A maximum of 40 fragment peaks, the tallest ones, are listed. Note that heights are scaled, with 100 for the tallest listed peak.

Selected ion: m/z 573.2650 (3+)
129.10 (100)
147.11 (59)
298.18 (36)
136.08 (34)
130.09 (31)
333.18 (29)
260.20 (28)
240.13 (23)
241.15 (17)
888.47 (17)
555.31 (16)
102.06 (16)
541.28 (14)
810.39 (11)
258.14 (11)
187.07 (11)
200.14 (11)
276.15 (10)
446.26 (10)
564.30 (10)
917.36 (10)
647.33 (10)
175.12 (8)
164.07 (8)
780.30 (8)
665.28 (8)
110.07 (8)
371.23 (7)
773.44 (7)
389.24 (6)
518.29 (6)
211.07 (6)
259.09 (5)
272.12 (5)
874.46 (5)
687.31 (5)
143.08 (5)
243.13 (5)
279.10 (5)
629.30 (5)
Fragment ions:
147.11 → y1+ +K
260.20 → y2+ +I
389.24 → y3+ +E
810.39 → y6+ +YEE
279.10 → b2+ +[Formyl]-YS
665.28 → b5+ +EKE
780.30 → b6+ +D
129.10 → y1-H2O+
130.09 → y1-NH3+
371.23 → y3-H2O+
164.07 → a1+
102.06 → Imm-E
136.08 → Imm-Y
Candidates, best first:
  [Formyl]-YSEKEDKYEEEIK, probability 80%
  YS[Formyl]EKEDKYEEEIK, probability 5%
Positional isomers that this scan does not fully resolve.
Protein match: Tropomyosin alpha-4 chain (TPM4, P67936)
Residues: 178-190
Species: Homo sapiens

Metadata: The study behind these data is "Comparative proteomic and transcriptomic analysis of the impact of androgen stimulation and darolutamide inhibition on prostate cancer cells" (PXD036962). Sample origin: Homo sapiens. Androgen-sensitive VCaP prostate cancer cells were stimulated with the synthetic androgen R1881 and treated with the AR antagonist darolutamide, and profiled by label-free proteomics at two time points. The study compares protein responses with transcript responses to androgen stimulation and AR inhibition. Sample conditions: strain: VCaP; material: prostate cancer cell line. The digesting enzyme was trypsin. Mass spectrometer Q Exactive Plus, fragmentation HCD.